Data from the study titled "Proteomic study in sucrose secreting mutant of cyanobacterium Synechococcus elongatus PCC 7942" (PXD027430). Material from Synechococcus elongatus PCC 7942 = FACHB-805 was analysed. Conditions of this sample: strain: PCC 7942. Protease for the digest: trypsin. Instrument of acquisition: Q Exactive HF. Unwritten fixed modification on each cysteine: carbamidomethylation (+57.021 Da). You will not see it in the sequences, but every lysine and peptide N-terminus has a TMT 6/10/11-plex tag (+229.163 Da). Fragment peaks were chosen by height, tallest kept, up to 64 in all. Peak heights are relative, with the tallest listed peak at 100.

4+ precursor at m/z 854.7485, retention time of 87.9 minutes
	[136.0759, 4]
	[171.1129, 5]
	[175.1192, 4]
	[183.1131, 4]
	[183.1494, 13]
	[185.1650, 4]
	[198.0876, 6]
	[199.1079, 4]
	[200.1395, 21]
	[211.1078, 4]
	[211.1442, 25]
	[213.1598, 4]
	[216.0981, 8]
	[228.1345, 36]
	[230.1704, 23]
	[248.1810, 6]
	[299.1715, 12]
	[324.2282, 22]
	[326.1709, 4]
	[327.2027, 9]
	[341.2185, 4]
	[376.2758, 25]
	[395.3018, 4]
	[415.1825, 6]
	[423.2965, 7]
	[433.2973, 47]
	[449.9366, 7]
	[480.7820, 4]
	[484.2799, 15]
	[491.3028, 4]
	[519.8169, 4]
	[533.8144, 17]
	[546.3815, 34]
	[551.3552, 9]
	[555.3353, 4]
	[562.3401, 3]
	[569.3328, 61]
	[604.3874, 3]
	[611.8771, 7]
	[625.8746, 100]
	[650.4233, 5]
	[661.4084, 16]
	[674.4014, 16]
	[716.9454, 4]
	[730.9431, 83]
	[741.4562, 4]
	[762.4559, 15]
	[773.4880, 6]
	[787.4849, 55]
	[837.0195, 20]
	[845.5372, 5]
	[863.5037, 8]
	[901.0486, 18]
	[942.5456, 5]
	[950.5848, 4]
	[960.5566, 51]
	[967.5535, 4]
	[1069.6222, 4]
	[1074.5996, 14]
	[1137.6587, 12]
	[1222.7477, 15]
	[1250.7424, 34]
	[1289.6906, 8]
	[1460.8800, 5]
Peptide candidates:
- RLNQPEVAIPLLVQVVQSQNPTTDLGK [99%]
Mods: only the fixed ones
Cleavages seen: 20 of 26
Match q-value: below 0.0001
Neutral mass: 3414.965 Da
Residues whose order the peaks leave open: R1-Q4, P5-E6, V16-Q17, S18-Q19
Explained peaks:
376.28 → y1
433.30 → y2
546.38 → y3
661.41 → y4
762.46 → y5
863.50 → y6
960.56 → y7
480.78 → y7 2+
1074.60 → y8
1289.69 → y10
741.46 → b4
967.55 → b6
484.28 → b6 2+
533.81 → b7 2+
1137.66 → b8
569.33 → b8 2+
1250.74 → b9
625.87 → b9 2+
674.40 → b10 2+
1460.88 → b11
730.94 → b11 2+
787.48 → b12 2+
837.02 → b13 2+
901.05 → b14 2+
950.58 → b15 2+
942.55 → y7-H2O
1222.75 → a9
171.11 → int. VA
183.15 → int. IP-CO
185.17 → int. LV-CO
198.09 → int. QS-H2O
199.11 → int. PT
200.14 → int. LN-CO
211.14 → int. IP
213.16 → int. LV
216.10 → int. QS
228.13 → int. LN
324.23 → int. IPL
326.17 → int. PEV
327.20 → int. VQV
341.22 → int. LVQ
415.18 → int. PTTD
423.30 → int. PLLV
551.36 → int. PLLVQ
650.42 → int. PLLVQV
230.17 → tag ion